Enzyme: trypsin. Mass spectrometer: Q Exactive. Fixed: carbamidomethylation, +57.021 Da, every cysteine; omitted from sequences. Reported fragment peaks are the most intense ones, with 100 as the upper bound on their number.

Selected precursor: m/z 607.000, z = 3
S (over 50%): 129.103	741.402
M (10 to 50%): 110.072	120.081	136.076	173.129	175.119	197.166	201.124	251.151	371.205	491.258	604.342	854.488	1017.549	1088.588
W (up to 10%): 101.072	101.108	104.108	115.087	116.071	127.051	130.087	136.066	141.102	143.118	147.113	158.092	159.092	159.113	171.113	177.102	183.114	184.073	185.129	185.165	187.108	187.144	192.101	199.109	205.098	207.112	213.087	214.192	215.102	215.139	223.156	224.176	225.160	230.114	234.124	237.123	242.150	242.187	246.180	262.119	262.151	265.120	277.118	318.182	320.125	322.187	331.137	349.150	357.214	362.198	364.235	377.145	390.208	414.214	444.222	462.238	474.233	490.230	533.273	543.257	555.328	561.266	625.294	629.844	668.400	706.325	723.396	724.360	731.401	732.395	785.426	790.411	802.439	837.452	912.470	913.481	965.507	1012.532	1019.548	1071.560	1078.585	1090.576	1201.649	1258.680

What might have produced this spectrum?
KIN[Deamidated]GFGLAYLHLTQSR
Estimated confidence: firm, 98%

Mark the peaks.
175.119 → y1
262.151 → y2
390.208 → y3
491.258 → y4
604.342 → y5
741.402 → y6
371.205 → y6++
854.488 → y7
1017.549 → y8
1088.588 → y9
1201.649 → y10
1258.680 → y11
629.844 → y11++
242.187 → b2
357.214 → b3
731.401 → b7
802.439 → b8
965.507 → b9
1078.585 → b10
158.092 → y1-NH3
474.233 → y4-NH3
237.123 → y4-H2O++
723.396 → y6-H2O
362.198 → y6-H2O++
837.452 → y7-NH3
1071.560 → y9-NH3
224.176 → b2-H2O
225.160 → b2-NH3
199.109 → b4-NH3++
785.426 → b8-NH3
101.108 → a1
214.192 → a2
143.118 → GL-CO internal
171.113 → GL internal
177.102 → GF-CO internal
185.129 → LA internal
187.144 → LT-CO internal
205.098 → GF internal
215.139 → LT internal
223.156 → LH-CO internal
230.114 → TQ internal
242.150 → GLA internal
251.151 → LH internal
262.119 → GFG internal
318.182 → FGL internal
320.125 → N[Deamidated]GF internal
364.235 → LHL internal
377.145 → N[Deamidated]GFG internal
414.214 → YLH internal
101.072 → imm. Q
110.072 → imm. H
120.081 → imm. F
136.076 → imm. Y

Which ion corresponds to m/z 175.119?
m/z: 175.119 | Ion: y1 | Description: the last residue (R), charge 1+

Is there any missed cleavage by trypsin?
1 altogether: after K1.

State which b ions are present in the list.
b2, b3, b7, b8, b9 and b10.